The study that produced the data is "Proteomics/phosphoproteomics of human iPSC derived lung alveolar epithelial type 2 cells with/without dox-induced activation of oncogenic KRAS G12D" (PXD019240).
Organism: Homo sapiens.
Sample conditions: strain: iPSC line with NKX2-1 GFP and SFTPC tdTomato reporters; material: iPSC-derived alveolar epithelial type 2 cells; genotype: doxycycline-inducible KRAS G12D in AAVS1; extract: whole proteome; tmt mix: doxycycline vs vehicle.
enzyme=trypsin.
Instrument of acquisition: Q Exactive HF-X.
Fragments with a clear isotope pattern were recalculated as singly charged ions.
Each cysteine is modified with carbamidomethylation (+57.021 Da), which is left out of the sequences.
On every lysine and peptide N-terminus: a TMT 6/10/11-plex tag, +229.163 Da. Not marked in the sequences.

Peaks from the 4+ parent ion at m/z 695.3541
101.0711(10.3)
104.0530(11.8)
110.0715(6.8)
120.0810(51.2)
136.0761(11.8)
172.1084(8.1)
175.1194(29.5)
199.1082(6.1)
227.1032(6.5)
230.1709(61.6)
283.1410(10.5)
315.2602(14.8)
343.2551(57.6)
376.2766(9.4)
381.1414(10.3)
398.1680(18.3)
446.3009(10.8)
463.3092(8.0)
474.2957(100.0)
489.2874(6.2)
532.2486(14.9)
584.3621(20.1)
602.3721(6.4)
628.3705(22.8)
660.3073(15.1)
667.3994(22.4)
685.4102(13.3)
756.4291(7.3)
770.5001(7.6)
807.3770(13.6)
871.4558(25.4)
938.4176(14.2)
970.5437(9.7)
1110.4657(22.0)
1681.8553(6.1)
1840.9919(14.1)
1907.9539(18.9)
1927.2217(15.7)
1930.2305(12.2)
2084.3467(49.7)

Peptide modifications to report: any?
No, none to report.

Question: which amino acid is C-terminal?
Arginine (R)

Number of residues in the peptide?
Residue count: 20.

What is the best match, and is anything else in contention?
LMPGQDPEKTIGDMFQNQDR (confidence 99%)

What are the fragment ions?
474.30 (b2) | 230.17 (whole tag) | 343.26 (b1) | 120.08 (immonium F) | 175.12 (y1) | 871.46 (b6) | 628.37 (b4) | 1110.47 (y9) | 584.36 (internal PEK) | 1907.95 (y14) | 398.17 (internal PGQD) | 660.31 (y5) | 532.25 (y4) | 315.26 (a1) | 938.42 (y7) | 1840.99 (b13) | 807.38 (y6) | 685.41 (internal PEKT) | 104.05 (immonium M) | 446.30 (a2) | 283.14 (internal PGQ) | 101.07 (immonium Q) | 756.43 (b5) | 227.10 (internal PE) | 1681.86 (y12) | 199.11 (internal PE-CO)

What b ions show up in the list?
b1, b2, b4, b5, b6 and b13.